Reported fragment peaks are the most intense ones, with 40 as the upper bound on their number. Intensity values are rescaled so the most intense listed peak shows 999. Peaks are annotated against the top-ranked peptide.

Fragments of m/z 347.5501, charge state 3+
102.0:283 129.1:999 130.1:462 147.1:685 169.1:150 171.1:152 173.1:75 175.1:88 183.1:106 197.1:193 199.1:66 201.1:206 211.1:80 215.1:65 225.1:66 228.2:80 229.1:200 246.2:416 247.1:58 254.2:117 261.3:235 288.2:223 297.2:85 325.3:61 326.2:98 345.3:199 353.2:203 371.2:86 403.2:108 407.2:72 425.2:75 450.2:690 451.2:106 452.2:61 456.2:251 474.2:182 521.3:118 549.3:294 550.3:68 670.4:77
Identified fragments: 147.1 is y1; 246.2 is y2; 345.3 is y3; 173.1 is y3(2+); 474.2 is y4; 670.4 is y6; 371.2 is b3; 129.1 is y1-H2O; 228.2 is y2-H2O; 225.1 is b2-H2O; 353.2 is b3-H2O; 450.2 is b4-H2O; 549.3 is b5-H2O; 102.0 is a1; 215.1 is a2; 456.2 is y8(2+) or y4-H2O; 451.2 is b4-H2O M+1
Assignment: ELKPVEVVK
ID confidence: 0.99
Modified residues: none
Error: +0.7 ppm
Matched intensity: 61%
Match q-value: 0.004
Species: Homo sapiens

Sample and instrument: Sample from Homo sapiens. Sample details: material: skeletal muscle biopsy; clinical group: healthy (no neuromuscular disorder); extract: whole tissue protein lysate, tryptic digest. Enzymatic digestion was performed using trypsin. Instrument and fragmentation method: Orbitrap Fusion Lumos, HCD. Fragment masses are of low resolution, good to about 0.5 m/z.